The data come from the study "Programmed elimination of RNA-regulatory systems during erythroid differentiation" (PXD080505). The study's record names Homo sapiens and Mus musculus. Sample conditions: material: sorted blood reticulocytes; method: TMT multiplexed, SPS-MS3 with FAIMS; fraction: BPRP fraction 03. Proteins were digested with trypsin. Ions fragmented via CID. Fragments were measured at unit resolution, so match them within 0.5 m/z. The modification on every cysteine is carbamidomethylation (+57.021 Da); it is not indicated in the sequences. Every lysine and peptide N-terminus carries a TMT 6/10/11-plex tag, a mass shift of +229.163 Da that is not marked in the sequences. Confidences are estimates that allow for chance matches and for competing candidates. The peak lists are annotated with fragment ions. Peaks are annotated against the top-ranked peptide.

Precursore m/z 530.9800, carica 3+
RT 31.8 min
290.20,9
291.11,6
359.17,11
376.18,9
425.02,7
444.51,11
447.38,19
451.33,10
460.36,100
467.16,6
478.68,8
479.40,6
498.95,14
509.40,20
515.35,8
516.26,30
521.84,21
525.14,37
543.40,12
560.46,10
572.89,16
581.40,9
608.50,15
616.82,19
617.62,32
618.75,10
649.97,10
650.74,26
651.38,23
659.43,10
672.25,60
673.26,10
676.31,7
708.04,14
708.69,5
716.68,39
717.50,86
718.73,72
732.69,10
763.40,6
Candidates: no reliable match
Measured neutral mass: 1589.918 Da